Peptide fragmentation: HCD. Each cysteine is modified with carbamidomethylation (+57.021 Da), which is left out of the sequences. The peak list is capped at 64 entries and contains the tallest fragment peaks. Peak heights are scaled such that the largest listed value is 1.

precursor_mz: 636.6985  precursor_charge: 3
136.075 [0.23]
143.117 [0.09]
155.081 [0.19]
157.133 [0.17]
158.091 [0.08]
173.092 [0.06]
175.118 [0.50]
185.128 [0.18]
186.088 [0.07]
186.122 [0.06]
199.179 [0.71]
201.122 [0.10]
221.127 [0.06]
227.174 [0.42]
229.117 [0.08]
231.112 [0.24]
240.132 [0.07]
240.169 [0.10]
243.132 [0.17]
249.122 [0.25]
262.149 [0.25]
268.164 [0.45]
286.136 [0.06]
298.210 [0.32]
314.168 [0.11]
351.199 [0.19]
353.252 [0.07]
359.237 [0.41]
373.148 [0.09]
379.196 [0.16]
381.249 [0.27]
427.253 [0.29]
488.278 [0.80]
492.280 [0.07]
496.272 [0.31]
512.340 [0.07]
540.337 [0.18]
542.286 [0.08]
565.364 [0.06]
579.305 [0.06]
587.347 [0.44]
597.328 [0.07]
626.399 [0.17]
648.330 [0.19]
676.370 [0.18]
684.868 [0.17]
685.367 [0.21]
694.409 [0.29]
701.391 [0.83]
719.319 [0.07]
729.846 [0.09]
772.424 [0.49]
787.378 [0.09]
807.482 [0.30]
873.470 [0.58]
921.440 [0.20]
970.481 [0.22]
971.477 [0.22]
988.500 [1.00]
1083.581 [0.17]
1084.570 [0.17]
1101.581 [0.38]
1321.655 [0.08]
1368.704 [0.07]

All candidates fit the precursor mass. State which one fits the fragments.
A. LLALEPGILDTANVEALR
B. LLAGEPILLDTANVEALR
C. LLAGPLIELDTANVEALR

Answer: A
Matches among the b and y ions: 16 for A, 14 for B and 14 for C.

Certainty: 0.99
Ions assigned:
- PG internal, 155.081
- LA-CO internal, 157.133
- y1-NH3, 158.091
- TA internal, 173.092
- y1, 175.118
- LA internal, 185.128
- a2, 199.179
- LD-CO internal, 201.122
- b2, 227.174
- LD internal, 229.117
- LE internal, 243.132
- PGI internal, 268.164
- b3, 298.210
- ALE internal, 314.168
- y6²⁺, 351.199
- y3, 359.237
- PGIL internal, 381.249
- LALE internal, 427.253
- y4, 488.278
- PGILD internal, 496.272
- a5, 512.340
- b5, 540.337
- y10-H2O²⁺, 542.286
- y5, 587.347
- y13²⁺, 684.868
- y13²⁺ iso1, 685.367
- b7, 694.409
- y6, 701.391
- y7, 772.424
- b8, 807.482
- y8, 873.470
- y9-H2O, 970.481
- y9-NH3, 971.477
- y9, 988.500
- y10-H2O, 1083.581
- y10, 1101.581